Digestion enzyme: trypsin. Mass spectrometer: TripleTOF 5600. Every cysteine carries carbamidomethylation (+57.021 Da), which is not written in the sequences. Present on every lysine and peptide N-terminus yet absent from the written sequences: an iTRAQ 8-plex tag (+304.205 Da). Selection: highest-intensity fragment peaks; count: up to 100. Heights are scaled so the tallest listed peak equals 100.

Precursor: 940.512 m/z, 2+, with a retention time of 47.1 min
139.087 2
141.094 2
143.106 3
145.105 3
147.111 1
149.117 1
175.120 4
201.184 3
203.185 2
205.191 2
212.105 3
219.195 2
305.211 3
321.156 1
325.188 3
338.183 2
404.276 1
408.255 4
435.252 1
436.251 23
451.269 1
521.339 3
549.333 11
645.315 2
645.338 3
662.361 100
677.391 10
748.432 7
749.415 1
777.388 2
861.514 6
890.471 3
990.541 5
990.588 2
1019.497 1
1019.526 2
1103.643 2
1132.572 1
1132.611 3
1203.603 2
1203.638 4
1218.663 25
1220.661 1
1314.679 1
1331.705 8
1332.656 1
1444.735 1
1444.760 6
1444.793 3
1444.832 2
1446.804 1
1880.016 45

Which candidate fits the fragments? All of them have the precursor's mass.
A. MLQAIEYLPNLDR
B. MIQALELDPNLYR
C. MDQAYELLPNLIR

Answer: B

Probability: 99%
Labelled peaks:
y5: 662.36
precursor: 1880.02
b8: 1218.66
b1: 436.25
b2: 549.33
b3: 677.39
y11: 1331.71
b4: 748.43
b5: 861.51
b6: 990.54
y1: 175.12
a1: 408.26
y10: 1203.64
y5-NH3: 645.34
cleaved tag: 305.21
y9: 1132.61
int(PN): 212.11
y12: 1444.79
y7: 890.47
int(PNL): 325.19
a2: 521.34
y8: 1019.53
b7: 1103.64
y6: 777.39
y2: 338.18
y11-NH3: 1314.68
y2-NH3: 321.16
y3: 451.27